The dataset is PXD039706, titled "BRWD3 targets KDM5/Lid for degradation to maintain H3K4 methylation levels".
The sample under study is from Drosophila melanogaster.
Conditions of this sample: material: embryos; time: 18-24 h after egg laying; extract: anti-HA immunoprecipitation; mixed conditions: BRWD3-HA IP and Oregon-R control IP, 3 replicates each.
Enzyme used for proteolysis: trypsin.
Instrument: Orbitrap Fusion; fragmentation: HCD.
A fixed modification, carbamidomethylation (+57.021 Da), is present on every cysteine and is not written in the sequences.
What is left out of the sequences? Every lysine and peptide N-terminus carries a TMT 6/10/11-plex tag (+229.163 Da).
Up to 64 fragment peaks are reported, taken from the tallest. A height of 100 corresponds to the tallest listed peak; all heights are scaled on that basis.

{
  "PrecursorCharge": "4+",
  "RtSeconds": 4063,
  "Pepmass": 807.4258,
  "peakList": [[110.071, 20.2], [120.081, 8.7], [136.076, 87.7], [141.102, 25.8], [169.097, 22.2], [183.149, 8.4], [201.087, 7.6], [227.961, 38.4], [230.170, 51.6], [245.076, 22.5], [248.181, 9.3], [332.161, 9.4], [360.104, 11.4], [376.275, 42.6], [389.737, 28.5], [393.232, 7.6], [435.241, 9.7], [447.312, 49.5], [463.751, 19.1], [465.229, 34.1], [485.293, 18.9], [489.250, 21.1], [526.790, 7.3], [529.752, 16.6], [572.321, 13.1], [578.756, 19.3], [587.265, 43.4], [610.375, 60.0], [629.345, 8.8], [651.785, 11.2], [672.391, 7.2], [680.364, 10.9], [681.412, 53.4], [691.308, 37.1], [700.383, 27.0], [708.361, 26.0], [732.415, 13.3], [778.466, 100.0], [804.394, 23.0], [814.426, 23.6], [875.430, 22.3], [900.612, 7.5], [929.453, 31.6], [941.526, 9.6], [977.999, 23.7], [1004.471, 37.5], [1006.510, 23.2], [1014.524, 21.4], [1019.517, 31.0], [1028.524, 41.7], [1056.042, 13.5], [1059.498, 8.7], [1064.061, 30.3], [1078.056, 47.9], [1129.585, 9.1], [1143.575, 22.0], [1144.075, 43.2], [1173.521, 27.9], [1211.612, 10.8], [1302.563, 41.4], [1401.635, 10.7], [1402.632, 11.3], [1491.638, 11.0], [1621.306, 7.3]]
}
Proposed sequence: SGDSDLAEPIAVRPTSETVMYPAYAK (confidence 99%)
Modifications: only the fixed ones | Formula: C137[13C]8H230N32[15N]2O46S | Mass error: +3.3 ppm | Matched intensity: 56% | Backbone bonds with an ion: 14 of 25 | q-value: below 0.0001 | Residues whose order the peaks leave open: S1-D3, S4-D5, P9-E17
Peak assignments: 376.275 = y1 | 447.312 = y2 | 610.375 = y3 | 681.412 = y4 | 778.466 = y5 | 389.737 = y5²⁺ | 941.526 = y6 | 489.250 = b3 | 691.308 = b5 | 804.394 = b6 | 875.430 = b7 | 1004.471 = b8 | 977.999 = b17²⁺ | 1028.524 = b18²⁺ | 1078.056 = b19²⁺ | 1143.575 = b20²⁺ | 1019.517 = b18-H2O²⁺ | 141.102 = internal-PA-CO | 169.097 = internal-PA | 201.087 = internal-AE | 332.161 = internal-TVM | 136.076 = imm Y | 230.170 = tag ion | 1144.075 = b20²⁺+i